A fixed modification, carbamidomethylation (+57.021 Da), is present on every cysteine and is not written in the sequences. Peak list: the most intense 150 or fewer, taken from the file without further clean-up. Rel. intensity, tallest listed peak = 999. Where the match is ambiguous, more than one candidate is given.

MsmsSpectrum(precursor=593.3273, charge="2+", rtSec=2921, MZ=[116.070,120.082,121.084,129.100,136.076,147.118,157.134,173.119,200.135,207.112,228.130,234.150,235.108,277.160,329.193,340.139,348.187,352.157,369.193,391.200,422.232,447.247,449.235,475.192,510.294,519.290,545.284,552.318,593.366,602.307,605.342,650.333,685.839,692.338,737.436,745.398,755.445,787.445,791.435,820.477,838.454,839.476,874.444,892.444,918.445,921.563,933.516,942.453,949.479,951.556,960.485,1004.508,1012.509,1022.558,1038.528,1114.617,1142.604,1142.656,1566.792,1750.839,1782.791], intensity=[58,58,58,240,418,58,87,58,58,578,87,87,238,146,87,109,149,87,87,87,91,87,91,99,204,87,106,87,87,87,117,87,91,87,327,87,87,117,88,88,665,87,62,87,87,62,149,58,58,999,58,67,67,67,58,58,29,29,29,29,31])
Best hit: AYLTNLYLSK
How sure: 99%
Close rivals: nothing close
Modifications: none | Molecular formula: C56H88N12O16 | Matched intensity: 44% | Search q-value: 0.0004 | Stretches of unproven order: N5-L6, Y7-K10
Marked peaks:
136.076	immonium Y
207.112	a2
235.108	b2
348.187	b3
391.200	int NLY
449.235	b4
510.294	y4
838.454	y7
951.556	y8
1114.617	y9

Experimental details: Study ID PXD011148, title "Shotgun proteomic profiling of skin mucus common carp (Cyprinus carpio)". Sample: Cyprinus carpio. Experimental condition: material: skin mucus; treatment: non-exposed control; group: non-exposed control. The digest was prepared with trypsin. The mass spectrometer was TripleTOF 5600.